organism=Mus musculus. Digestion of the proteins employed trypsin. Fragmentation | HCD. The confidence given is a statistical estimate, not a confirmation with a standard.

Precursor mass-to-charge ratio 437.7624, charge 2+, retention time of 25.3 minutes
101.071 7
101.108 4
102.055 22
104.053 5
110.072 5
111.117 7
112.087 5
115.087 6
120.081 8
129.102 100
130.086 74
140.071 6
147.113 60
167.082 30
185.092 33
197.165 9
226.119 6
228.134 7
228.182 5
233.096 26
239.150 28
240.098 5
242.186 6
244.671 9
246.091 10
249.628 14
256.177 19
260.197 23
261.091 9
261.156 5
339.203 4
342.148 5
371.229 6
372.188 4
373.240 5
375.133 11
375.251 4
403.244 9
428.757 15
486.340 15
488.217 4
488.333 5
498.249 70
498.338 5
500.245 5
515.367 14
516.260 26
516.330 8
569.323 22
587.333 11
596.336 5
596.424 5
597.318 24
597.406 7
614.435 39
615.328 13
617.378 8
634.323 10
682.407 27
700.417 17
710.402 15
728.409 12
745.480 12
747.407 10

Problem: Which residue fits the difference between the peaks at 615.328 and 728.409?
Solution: The gap is 113.081, which matches leucine or isoleucine (L/I), residue mass 113.084.

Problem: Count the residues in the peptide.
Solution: Length: 7 residues.

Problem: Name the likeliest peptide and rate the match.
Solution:
#1 EMVRVLK [confident]

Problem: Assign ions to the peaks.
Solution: 101.108 (Imm-K) | 102.055 (a1) | 104.053 (Imm-M) | 112.087 (Imm-R-NH3) | 129.102 (y1-H2O) | 130.086 (y1-NH3) | 147.113 (y1) | 228.182 (internal VR-CO) | 233.096 (a2) | 242.186 (y2-H2O) | 249.628 (b4-H2O 2+) | 256.177 (internal VR) | 260.197 (y2) | 261.091 (b2) | 342.148 (b3-H2O) | 373.240 (y6 2+) | 428.757 (precursor-H2O 2+) | 498.249 (b4-H2O) | 498.338 (y4-NH3) | 515.367 (y4) | 516.260 (b4) | 587.333 (a5) | 597.318 (b5-H2O) | 597.406 (y5-NH3) | 614.435 (y5) | 615.328 (b5) | 700.417 (a6) | 710.402 (b6-H2O) | 728.409 (b6) | 745.480 (y6)

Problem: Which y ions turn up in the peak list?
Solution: y1, y2, y4, y5 and y6.

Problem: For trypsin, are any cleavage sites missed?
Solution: The number of missed sites is 1: after R4.

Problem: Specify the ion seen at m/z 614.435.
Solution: The signal at m/z 614.435 corresponds to y5, namely the last 5 residues (VRVLK), charge 1+.

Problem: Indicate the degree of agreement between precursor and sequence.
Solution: The computed m/z is 437.7626; the error is therefore -0.4 ppm.